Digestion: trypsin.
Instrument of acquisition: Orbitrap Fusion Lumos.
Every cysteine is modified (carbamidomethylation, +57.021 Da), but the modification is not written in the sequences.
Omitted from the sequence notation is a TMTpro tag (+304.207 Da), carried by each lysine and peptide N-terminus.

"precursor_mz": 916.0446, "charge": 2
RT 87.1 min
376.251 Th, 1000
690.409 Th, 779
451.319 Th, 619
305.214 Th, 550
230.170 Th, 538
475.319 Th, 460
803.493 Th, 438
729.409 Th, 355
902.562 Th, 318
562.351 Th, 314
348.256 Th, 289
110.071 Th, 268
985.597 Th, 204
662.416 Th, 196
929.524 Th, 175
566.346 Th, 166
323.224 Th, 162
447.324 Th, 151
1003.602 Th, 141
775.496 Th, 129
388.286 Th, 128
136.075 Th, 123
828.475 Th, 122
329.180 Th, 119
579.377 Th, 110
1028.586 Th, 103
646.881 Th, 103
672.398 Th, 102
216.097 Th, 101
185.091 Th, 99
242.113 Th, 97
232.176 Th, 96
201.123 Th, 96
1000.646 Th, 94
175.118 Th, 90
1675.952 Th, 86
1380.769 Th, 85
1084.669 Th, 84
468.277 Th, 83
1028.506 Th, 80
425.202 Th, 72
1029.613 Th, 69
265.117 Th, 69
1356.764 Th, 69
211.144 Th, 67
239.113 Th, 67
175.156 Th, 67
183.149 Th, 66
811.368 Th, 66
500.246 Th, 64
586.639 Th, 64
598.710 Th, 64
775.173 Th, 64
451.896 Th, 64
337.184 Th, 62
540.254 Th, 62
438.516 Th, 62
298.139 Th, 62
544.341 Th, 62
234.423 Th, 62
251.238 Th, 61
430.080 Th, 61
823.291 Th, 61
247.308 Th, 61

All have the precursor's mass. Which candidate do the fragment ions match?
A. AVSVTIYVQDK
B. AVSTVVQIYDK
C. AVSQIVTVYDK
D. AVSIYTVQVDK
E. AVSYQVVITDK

Which one? C, AVSQIVTVYDK.

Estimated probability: 0.99
Labelled peaks:
- y1 +K, 451.319
- y2 +D, 566.346
- y3 +Y, 729.409
- y4 +V, 828.475
- y5 +T, 929.524
- y6 +V, 1028.586
- y9 +SQI, 1356.764
- b1 +A, 376.251
- b2 +V, 475.319
- b3 +S, 562.351
- b4 +Q, 690.409
- b5 +I, 803.493
- b6 +V, 902.562
- b7 +T, 1003.602
- b10 +VYD, 1380.769
- b3-18, 544.341
- b4-18, 672.398
- b7-18, 985.597
- b8-18, 1084.669
- a1, 348.256
- a2, 447.324
- a4, 662.416
- a5, 775.496
- VT internal, 201.123
- SQ internal, 216.097
- SQI internal, 329.180
- immonium Y, 136.075
- tag ion, 305.214